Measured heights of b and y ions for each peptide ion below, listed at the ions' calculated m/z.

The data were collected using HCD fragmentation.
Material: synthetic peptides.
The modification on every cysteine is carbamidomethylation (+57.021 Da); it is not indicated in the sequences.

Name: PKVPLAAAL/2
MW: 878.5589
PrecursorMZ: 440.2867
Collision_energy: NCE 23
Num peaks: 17
132.102 35 y1
203.139 52 y2
226.155 11 b2
274.176 8 y3
303.702 5 b6++
325.223 40 b3
339.221 44 b7++
345.213 3 y4
374.739 53 b8++
422.276 1 b4
535.360 7 b5
555.350 11 y6
606.397 31 b6
654.419 8 y7
677.434 100 b7
748.472 46 b8
782.513 3 y8

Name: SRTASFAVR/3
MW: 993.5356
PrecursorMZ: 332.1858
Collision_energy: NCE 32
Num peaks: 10
175.119 78 y1
244.140 19 b2
274.187 46 y2
345.188 14 b3
345.224 100 y3
416.225 26 b4
492.293 26 y4
503.257 40 b5
579.325 8 y5
650.326 7 b6

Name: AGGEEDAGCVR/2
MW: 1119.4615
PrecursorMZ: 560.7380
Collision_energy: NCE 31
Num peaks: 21
129.066 12 b2
175.119 14 y1
186.087 18 b3
274.187 12 y2
281.642 2 y5++
315.130 20 b4
403.677 2 y7++
434.218 12 y3
444.173 7 b5
468.198 3 y8++
491.239 81 y4
496.709 4 y9++
525.219 5 y10++
559.199 8 b6
562.277 74 y5
630.237 3 b7
677.304 100 y6
806.346 88 y7
935.389 27 y8
992.410 17 y9
1049.432 8 y10

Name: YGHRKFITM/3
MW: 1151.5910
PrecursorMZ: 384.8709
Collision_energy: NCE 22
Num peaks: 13
150.058 48 y1
221.092 3 b2
251.106 10 y2
320.180 6 y5++
358.151 2 b3
364.190 1 y3
395.211 6 b6++
398.231 1 y6++
451.753 23 b7++
466.760 10 y7++
495.271 45 y8++
502.277 100 b8++
789.415 2 b6

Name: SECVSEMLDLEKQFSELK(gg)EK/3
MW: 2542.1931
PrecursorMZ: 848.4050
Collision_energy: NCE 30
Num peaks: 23
147.113 5 y1
217.082 33 b2
276.155 6 y2
377.113 41 b3
476.181 7 b4
518.293 11 y3
625.841 6 y9++
631.377 7 y4
690.362 6 y10++
746.904 7 y11++
760.420 4 y5
804.417 12 y12++
847.452 18 y6
860.959 13 y13++
926.480 18 y14++
991.001 13 y15++
994.520 13 y7
1034.517 100 y16++
1084.051 29 y17++
1122.579 12 y8
1164.067 22 y18++
1250.674 7 y9
1379.717 3 y10

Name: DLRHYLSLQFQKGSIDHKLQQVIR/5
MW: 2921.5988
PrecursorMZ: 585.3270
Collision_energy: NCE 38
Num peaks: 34
175.119 100 y1
229.118 13 b2
261.643 12 b4++
288.203 18 y2
343.174 32 b5++
385.219 38 b3
387.271 15 y3
399.716 25 b6++
442.787 15 y7++
443.233 47 b7++
499.775 10 b8++
511.317 55 y8++
515.330 24 y4
522.278 98 b4
563.804 32 b9++
599.676 5 y15+++
625.372 6 y10++
637.338 15 b10++
642.362 7 y16+++
643.389 58 y5
685.342 43 b5
697.399 42 y12++
701.367 10 b11++
709.067 6 y18+++
756.473 91 y6
761.447 32 y13++
765.415 5 b12++
798.426 15 b6
884.568 38 y7
899.010 10 y15++
998.542 13 b8
1021.627 16 y8
1126.600 10 b9
1136.653 7 y9

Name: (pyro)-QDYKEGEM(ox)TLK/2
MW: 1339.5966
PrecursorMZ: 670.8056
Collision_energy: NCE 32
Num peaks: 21
147.113 100 y1
227.066 5 b2
260.197 46 y2
361.245 29 y3
390.130 6 b3
476.244 45 y8++
490.687 6 b8++
508.280 21 y4
518.225 22 b4
541.211 3 b9++
557.776 49 y9++
637.323 8 y5
647.267 73 b5
694.344 98 y6
704.289 10 b6
823.387 98 y7
833.331 18 b7
951.482 12 y8
980.367 7 b8
1081.414 9 b9
1194.498 4 b10

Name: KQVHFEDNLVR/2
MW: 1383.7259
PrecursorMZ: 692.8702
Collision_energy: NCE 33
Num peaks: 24
175.119 25 y1
257.161 13 b2
274.187 4 y2
356.229 25 b3
387.271 3 y3
493.288 21 b4
499.738 4 b8++
501.314 45 y4
515.259 45 y8++
556.280 5 b9++
564.793 21 y9++
616.341 16 y5
628.823 13 y10++
640.357 7 b5
745.384 35 y6
769.399 2 b6
884.426 9 b7
892.452 87 y7
998.469 2 b8
1029.511 100 y8
1111.553 6 b9
1128.580 59 y9
1210.621 4 b10
1256.638 11 y10

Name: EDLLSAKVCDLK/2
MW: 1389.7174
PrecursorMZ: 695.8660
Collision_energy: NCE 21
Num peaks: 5
260.197 100 y2
358.161 25 b3
573.831 75 y10++
920.487 50 y8
1131.535 75 b10